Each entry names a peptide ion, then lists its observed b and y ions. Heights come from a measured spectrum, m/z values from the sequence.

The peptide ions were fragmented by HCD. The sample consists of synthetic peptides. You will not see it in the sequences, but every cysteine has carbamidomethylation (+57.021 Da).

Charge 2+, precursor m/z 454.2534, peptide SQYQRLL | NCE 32
```
132.102,40 = y1
216.098,290 = b2
245.186,10 = y2
332.164,20 = b5^2+
379.161,10 = b3
401.287,110 = y3
529.346,240 = y4
663.321,40 = b5
692.409,999 = y5
820.468,10 = y6
```

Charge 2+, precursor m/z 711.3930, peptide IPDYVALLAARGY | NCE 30
```
211.144,100 = b2
326.171,140 = b3
466.241,190 = y4
489.234,150 = b4
537.278,310 = y5
588.303,110 = b5
650.362,460 = y6
654.851,350 = y12^2+
659.340,170 = b6
763.446,370 = y7
772.424,90 = b7
834.483,999 = y8
933.552,450 = y9
1096.615,190 = y10
1211.642,290 = y11
1308.695,190 = y12
```

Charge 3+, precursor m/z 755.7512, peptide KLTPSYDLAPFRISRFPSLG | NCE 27
```
242.186,175 = b2
343.234,228 = b3
638.862,35 = y11^2+
674.380,18 = y12^2+
730.922,315 = y13^2+
788.436,53 = y14^2+
805.409,53 = b7
869.967,18 = y15^2+
913.483,88 = y16^2+
962.010,999 = y17^2+
1012.534,701 = y18^2+
1069.076,315 = y19^2+
```

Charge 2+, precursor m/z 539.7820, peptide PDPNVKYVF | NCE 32
```
166.086,470 = y1
213.087,999 = b2
265.155,120 = y2
328.194,50 = y5^2+
407.708,110 = b7^2+
424.183,80 = b4
428.218,30 = y3
433.742,559 = y7^2+
457.243,50 = b8^2+
523.251,200 = b5
556.313,240 = y4
651.346,120 = b6
655.381,120 = y5
769.424,110 = y6
814.409,110 = b7
866.477,539 = y7
913.478,70 = b8
981.504,90 = y8
```

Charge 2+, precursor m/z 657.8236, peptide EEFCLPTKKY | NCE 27
```
182.081,300 = y1
259.092,390 = b2
310.176,240 = y2
406.161,80 = b3
438.271,100 = y3
528.781,500 = y8^2+
566.192,90 = b4
567.287,310 = b9^2+
593.302,150 = y9^2+
636.372,999 = y5
679.276,60 = b5
749.456,260 = y6
909.486,270 = y7
1056.555,390 = y8
```

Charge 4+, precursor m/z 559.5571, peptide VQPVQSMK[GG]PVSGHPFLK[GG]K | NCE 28
```
147.113,20 = y1
228.134,300 = b2
325.187,100 = b3
373.732,50 = y5^2+
389.251,30 = y2
408.568,30 = y10^3+
442.261,20 = y6^2+
489.281,30 = y11^3+
502.335,10 = y3
514.288,50 = y8^2+
561.971,20 = y13^3+
563.822,10 = y9^2+
604.658,40 = y14^3+
612.348,340 = y10^2+
637.680,30 = y15^3+
649.403,10 = y4
670.031,999 = y16^3+
733.417,130 = y11^2+
745.383,10 = b13^2+
746.456,150 = y5
770.387,20 = b7
798.938,30 = y12^2+
842.454,190 = y13^2+
906.483,140 = y14^2+
940.536,20 = y7
956.017,20 = y15^2+
1027.568,40 = y8
1223.690,80 = y10
```

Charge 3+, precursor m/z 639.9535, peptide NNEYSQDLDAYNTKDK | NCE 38
```
147.113,270 = y1
229.093,999 = b2
262.140,624 = y2
358.136,687 = b3
384.698,104 = y6^2+
390.235,458 = y3
420.217,104 = y7^2+
477.730,83 = y8^2+
491.282,603 = y4
521.199,104 = b4
534.272,62 = y9^2+
591.786,62 = y10^2+
605.325,791 = y5
608.231,62 = b5
699.331,146 = y12^2+
768.389,583 = y6
780.862,21 = y13^2+
839.426,687 = y7
851.317,42 = b7
954.453,791 = y8
1067.537,250 = y9
1182.564,375 = y10
1310.622,42 = y11
1397.654,104 = y12
```

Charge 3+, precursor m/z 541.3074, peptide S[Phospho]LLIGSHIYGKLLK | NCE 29
```
147.113,70 = y1
260.197,80 = y2
281.090,60 = b2
373.281,40 = y3
394.174,110 = b3
417.776,30 = y7^2+
486.305,110 = y8^2+
529.821,70 = y9^2+
558.332,589 = y10^2+
614.874,999 = y11^2+
671.416,569 = y12^2+
721.461,200 = y6
727.958,100 = y13^2+
834.545,60 = y7
1115.657,40 = y10
```

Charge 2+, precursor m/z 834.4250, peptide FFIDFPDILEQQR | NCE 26
```
175.119,40 = y1
295.144,380 = b2
408.228,50 = b3
431.236,50 = y3
499.767,100 = y8^2+
523.255,170 = b4
560.279,80 = y4
573.301,100 = y9^2+
670.324,60 = b5
673.363,120 = y5
786.447,80 = y6
901.474,80 = y7
998.527,999 = y8
1145.595,180 = y9
1260.622,380 = y10
1373.706,150 = y11
```